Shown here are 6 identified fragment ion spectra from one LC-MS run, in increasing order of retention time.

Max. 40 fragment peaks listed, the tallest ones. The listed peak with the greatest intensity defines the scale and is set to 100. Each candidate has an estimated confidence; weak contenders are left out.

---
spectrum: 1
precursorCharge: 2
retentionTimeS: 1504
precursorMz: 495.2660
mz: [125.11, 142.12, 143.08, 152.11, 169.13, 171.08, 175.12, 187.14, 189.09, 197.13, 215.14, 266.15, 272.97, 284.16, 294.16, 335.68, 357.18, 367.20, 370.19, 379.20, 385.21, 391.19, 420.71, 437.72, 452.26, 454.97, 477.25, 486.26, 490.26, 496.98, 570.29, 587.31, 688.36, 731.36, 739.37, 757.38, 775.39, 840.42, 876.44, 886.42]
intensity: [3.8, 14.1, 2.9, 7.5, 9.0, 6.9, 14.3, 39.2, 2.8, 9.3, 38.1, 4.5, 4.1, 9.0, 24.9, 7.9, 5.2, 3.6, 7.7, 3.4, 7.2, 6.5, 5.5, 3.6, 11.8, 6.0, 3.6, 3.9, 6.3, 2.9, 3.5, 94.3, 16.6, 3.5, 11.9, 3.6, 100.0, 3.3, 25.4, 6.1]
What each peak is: {"y1": 175.12, "y3": 391.19, "y4": 490.26, "y5": 587.31, "y5^2+": 294.16, "y6": 688.36, "y7": 775.39, "y8": 876.44, "b2": 215.14, "y5-NH3": 570.29, "y6-H2O^2+": 335.68, "y7-H2O": 757.38, "y7-H2O^2+": 379.20, "b2-H2O": 197.13, "b3-H2O": 284.16, "b4-H2O": 385.21, "a2": 187.14, "precursor-H2O^2+": 486.26, "TS-H2O internal": 171.08, "TS internal": 189.09}
Interpretation: LTSTPVTDR
Probability correct: 0.99
Modified residues: none
From protein: PHD finger protein 19 (PHF19, Q5T6S3)
Observed mass: 988.517 Da

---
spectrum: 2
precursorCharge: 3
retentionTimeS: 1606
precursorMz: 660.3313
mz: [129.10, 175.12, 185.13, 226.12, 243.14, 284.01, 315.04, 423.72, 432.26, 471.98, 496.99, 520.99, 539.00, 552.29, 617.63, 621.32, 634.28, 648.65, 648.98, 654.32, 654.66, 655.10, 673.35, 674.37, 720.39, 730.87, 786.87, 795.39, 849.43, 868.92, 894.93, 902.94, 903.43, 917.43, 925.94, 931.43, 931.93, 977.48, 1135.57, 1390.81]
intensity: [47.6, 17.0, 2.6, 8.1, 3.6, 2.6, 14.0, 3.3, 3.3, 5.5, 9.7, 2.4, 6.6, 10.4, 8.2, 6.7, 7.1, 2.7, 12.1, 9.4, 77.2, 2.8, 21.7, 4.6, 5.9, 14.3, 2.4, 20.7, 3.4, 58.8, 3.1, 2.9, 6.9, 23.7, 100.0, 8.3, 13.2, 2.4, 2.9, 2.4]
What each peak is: {"y1": 175.12, "y3": 432.26, "y6^2+": 423.72, "y8^2+": 552.29, "y10^2+": 673.35, "y11^2+": 730.87, "y12^2+": 795.39, "y13^2+": 868.92, "y14^2+": 925.94, "y14^3+": 617.63, "b2": 243.14, "b5": 634.28, "b14^2+": 902.94, "y12-NH3^2+": 786.87, "y14-NH3^2+": 917.43, "b2-NH3": 226.12, "precursor-H2O^3+": 654.32, "precursor-NH3^3+": 654.66}
Interpretation: KNFEDLEKEREEKER
Probability correct: 0.99
Modified residues: none
From protein: Nexilin (NEXN, Q0ZGT2)
Observed mass: 1977.972 Da

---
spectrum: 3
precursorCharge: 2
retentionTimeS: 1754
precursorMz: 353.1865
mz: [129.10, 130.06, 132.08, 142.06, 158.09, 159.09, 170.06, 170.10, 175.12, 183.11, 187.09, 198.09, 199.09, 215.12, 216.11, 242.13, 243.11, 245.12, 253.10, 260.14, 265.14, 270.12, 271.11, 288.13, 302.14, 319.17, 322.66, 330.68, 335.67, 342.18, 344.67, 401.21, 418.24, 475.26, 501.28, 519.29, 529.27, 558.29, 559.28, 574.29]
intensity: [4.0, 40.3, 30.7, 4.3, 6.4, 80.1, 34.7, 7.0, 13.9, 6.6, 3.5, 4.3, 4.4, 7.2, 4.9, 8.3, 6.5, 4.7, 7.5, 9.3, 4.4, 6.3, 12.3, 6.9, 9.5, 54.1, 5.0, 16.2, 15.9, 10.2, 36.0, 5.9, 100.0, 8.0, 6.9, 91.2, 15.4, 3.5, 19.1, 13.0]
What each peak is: {"y1": 175.12, "y3": 319.17, "y4": 418.24, "y5": 519.29, "b2": 288.13, "y1-NH3": 158.09, "y2-NH3": 245.12, "y3-NH3": 302.14, "y4-NH3": 401.21, "y5-H2O": 501.28, "b2-H2O": 270.12, "a2": 260.14, "precursor-NH3^2+": 344.67, "Imm-W": 159.09}
Interpretation: WTVGSR
Probability correct: 0.95
Modified residues: none
From protein: PHD finger protein 19 (PHF19, Q5T6S3)
Observed mass: 704.358 Da

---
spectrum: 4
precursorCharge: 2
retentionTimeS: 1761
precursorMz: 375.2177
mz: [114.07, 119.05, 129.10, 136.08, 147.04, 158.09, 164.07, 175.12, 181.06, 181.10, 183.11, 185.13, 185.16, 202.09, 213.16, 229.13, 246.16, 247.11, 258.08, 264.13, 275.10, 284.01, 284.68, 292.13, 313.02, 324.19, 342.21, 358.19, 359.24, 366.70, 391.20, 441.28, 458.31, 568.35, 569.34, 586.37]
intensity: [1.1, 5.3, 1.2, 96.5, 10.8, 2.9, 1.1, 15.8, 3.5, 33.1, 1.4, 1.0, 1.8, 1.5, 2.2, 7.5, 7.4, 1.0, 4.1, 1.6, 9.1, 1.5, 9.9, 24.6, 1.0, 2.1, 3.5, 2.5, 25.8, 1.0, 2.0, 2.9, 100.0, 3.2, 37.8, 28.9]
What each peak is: {"y1": 175.12, "y2": 246.16, "y3": 359.24, "y4": 458.31, "y5": 586.37, "b2": 292.13, "b3": 391.20, "y1-NH3": 158.09, "y2-NH3": 229.13, "y3-NH3": 342.21, "y4-NH3": 441.28, "y5-NH3": 569.34, "b2-NH3": 275.10, "a2": 264.13, "precursor-NH3^2+": 366.70, "LA internal": 185.13, "VL-CO internal": 185.16, "VL internal": 213.16, "Imm-Y": 136.08}
Interpretation: YQVLAR
Probability correct: 0.99
Modified residues: none
From protein: PHD finger protein 19 (PHF19, Q5T6S3)
Observed mass: 748.421 Da

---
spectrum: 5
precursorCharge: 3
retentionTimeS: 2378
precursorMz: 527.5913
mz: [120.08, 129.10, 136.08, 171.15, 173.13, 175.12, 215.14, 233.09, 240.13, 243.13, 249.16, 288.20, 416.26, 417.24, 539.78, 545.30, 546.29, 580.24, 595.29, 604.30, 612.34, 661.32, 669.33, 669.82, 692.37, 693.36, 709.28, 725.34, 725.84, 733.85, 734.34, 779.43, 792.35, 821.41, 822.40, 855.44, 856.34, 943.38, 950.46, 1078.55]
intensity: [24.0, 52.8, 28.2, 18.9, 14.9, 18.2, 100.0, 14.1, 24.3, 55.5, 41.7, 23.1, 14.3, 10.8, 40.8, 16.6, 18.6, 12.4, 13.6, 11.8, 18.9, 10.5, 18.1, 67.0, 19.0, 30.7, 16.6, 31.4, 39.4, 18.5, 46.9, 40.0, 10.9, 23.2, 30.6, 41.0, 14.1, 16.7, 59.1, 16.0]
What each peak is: {"y1": 175.12, "y2": 288.20, "y3": 416.26, "y4": 545.30, "y5": 692.37, "y6": 821.41, "y7": 950.46, "y8": 1078.55, "y8^2+": 539.78, "y9^2+": 604.30, "y10^2+": 669.82, "y11^2+": 734.34, "b2": 243.13, "y9-H2O^2+": 595.29, "y11-H2O^2+": 725.34, "a2": 215.14, "Imm-F": 120.08, "y11-H2O^2+ M+1": 725.84}
Interpretation: LEMEKQ[Deamidated]EFEQLR
Probability correct: 0.90
Could also be: LEMEKQEFEQ[Deamidated]LR (confidence 0.10)
Modified residues: deamidation on Q6
From protein: Nexilin (NEXN, Q0ZGT2)
Observed mass: 1579.752 Da

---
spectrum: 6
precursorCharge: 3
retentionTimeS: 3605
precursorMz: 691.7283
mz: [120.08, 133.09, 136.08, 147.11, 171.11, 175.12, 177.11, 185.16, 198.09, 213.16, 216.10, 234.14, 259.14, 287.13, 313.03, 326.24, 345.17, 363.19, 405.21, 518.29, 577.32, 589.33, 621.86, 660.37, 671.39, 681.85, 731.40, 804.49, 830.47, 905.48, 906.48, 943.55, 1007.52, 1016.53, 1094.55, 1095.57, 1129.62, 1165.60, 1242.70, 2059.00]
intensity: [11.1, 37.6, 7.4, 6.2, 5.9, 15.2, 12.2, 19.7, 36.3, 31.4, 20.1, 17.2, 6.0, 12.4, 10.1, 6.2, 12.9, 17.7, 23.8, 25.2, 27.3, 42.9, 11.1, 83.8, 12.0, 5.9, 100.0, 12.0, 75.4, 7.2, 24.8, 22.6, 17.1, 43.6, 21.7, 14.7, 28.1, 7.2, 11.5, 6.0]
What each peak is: {"y1": 175.12, "y3": 405.21, "y4": 518.29, "y5": 589.33, "y7": 731.40, "y8": 830.47, "y9": 943.55, "b2": 213.16, "b3": 326.24, "b6": 660.37, "b9": 1016.53, "b10": 1129.62, "b11": 1242.70, "y2-NH3": 287.13, "a2": 185.16, "VA internal": 171.11, "Imm-Y": 136.08}
Interpretation: VLIYNGQLDIIVAAALTER via the M+1 peak
Probability correct: 0.90
Modified residues: none
From protein: Probable serine carboxypeptidase CPVL (CPVL, Q9H3G5)
Observed mass: 2072.163 Da (M+1 peak)

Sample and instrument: The analysed material came from Homo sapiens. The protease here was trypsin. MS/MS fragmentation: HCD.